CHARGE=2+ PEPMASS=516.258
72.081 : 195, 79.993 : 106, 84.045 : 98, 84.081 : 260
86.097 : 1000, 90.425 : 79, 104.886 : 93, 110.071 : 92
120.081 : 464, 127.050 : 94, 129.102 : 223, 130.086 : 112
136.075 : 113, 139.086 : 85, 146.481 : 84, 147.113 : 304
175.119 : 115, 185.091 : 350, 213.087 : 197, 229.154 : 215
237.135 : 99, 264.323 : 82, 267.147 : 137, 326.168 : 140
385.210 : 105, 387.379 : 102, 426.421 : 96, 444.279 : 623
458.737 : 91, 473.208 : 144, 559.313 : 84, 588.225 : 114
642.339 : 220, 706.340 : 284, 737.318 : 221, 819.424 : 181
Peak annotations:
y1 +K 147.113
y4 +PSL 444.279
y5 +D 559.313
y6 +M[Oxidation] 706.340
y7 +L 819.424
y8^2 +P 458.737
b2 +DP 213.087
b3 +L 326.168
b4 +M[Oxidation] 473.208
b5 +D 588.225
y1-18 129.102
y1-17 130.086
y6-64 642.339
a2 185.091
imm. K-17 84.081
imm. L/I 86.097
Top hit: DPLM[Oxidation]DPSLK
Certainty: 0.99
Lower-ranked matches: none close
Modifications: oxidation on M4
Elemental formula: C44H74N10O16S
Explained intensity: 62%
Bonds covered: 6 of 8
Residues the ladder does not order: P6-L8

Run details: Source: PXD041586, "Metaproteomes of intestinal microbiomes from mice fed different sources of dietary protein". Recorded for this sample: strain: C57BL/6J; material: feces; treatment: 20% casein protein diet. Digestion protease: trypsin. Run on Q Exactive HF, fragmented with HCD.